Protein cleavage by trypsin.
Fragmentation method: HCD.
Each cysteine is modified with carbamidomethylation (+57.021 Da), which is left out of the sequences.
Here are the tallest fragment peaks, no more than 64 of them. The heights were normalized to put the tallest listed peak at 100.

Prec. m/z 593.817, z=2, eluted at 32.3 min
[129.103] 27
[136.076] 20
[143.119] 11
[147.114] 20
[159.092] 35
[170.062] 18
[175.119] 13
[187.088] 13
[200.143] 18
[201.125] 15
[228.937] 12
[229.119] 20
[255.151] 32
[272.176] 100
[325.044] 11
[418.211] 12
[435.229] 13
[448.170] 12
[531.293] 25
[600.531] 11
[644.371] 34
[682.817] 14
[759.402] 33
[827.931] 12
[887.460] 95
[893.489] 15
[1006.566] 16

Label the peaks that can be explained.
175.12 y1, 418.21 y3, 531.29 y4, 644.37 y5, 759.40 y6, 887.46 y7, 435.23 y7-H2O^2, 272.18 a2, 201.13 int(DI-CO), 229.12 int(DI), 159.09 W immonium

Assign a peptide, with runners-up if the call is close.
WIQDILNER (confidence 99%)

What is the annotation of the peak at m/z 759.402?
mz=759.402; ion=y6; description=the last 6 residues (DILNER), charge 1+

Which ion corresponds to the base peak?
The identity of the m/z 272.176 peak is a2: the first 2 residues (WI), charge 1+, minus CO.

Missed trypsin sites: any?
No, none.